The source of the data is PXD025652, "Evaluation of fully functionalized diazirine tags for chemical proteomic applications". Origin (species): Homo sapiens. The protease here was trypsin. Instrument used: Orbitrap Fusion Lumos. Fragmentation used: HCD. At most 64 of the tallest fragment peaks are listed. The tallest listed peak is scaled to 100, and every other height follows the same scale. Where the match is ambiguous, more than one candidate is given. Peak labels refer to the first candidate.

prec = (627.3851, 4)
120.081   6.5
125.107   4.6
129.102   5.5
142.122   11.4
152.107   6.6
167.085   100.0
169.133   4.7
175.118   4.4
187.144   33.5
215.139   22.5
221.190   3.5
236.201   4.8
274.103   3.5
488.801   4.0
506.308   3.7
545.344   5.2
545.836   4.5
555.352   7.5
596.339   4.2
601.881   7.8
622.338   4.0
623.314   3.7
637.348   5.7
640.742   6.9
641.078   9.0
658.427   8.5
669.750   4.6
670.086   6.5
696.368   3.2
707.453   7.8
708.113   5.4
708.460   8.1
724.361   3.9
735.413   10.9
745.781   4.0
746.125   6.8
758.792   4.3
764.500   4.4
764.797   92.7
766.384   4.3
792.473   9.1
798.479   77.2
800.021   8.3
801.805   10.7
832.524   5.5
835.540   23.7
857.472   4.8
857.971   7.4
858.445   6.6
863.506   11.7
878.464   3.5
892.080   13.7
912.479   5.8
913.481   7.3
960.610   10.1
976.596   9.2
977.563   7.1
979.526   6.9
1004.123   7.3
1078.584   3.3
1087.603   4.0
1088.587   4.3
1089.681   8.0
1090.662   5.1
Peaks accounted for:
ion	m/z
y1	175.118
a2	187.144
b2	215.139
internal-TGD	274.103
y7²⁺	488.801
y8²⁺	545.344
b12²⁺	596.339
y9²⁺	601.881
y4	622.338
y16³⁺	640.742
y16³⁺ iso1	641.078
y10²⁺	658.427
y17³⁺	669.750
y17³⁺ iso1	670.086
a7	696.368
y18³⁺	707.453
b7	724.361
y5	735.413
y19³⁺	745.781
y12²⁺	764.500
y20³⁺	764.797
y21³⁺	798.479
y13²⁺	800.021
y14²⁺	835.540
y6	863.506
y15²⁺	892.080
y16²⁺	960.610
y7	976.596
b10	979.526
y17²⁺	1004.123
y8	1089.681
Best match: LTGDLSHLAAIVILLLKIW(diox)KTR
Confidence in the match: 0.85
Also possible: something else - 0.15
Calculated mass: 2505.5047 Da
Precursor error: +2.6 ppm
Explained intensity: 60%
Precursor neutral mass: 2505.511 Da